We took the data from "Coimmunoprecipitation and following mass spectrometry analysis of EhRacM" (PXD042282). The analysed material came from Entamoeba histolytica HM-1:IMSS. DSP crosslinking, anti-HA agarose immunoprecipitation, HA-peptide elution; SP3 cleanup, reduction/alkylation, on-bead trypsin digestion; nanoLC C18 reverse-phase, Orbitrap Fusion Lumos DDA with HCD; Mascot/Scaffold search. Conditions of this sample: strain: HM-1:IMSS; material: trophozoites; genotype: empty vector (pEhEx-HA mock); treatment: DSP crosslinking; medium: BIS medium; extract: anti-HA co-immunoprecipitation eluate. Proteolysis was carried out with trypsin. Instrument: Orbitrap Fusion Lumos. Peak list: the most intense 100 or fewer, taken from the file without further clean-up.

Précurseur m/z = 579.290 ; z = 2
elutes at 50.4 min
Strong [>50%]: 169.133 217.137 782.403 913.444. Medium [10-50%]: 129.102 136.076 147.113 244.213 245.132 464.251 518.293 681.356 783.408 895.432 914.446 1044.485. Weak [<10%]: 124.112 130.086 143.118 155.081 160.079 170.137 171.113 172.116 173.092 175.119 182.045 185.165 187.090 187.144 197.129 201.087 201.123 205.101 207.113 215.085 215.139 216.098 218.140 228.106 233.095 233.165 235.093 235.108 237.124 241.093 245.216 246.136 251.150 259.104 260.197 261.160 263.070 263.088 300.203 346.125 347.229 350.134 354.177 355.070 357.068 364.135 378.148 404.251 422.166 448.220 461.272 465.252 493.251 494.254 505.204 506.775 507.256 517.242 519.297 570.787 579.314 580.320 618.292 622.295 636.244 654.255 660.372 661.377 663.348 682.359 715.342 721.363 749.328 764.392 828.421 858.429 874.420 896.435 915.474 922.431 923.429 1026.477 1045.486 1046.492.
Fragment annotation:
129.102 y1-H2O
130.086 y1-NH3
136.076 immonium Y
147.113 y1
201.123 int. SI
205.101 int. MT-CO
215.085 int. MT-H2O
217.137 a2
218.140 a2 M+1
233.095 int. MT
235.093 int. MM-CO
245.132 b2
246.136 b2 M+1
259.104 int. GGGS
260.197 y2
263.088 int. MM
346.125 int. MMT-H2O
347.229 y3
364.135 int. MMT
404.251 y4
448.220 y9-H2O++
461.272 y5
518.293 y6
519.297 y6 M+1
663.348 y7-H2O
681.356 y7
682.359 y7 M+1
764.392 y8-H2O
782.403 y8
783.408 y8 M+1
895.432 y9-H2O
896.435 y9-H2O M+1
913.444 y9
914.446 y9 M+1
1026.477 y10-H2O
1044.485 y10
1045.486 y10 M+1
1046.492 y10 M+2
Proposed sequence: IMMTYGGGSIK
Assignment confidence: secure, 99%
Modifications: none | Calculated monoisotopic mass: 1156.5621 Da | Intensity explained: 66% | Cleavages seen: 10 of 10 | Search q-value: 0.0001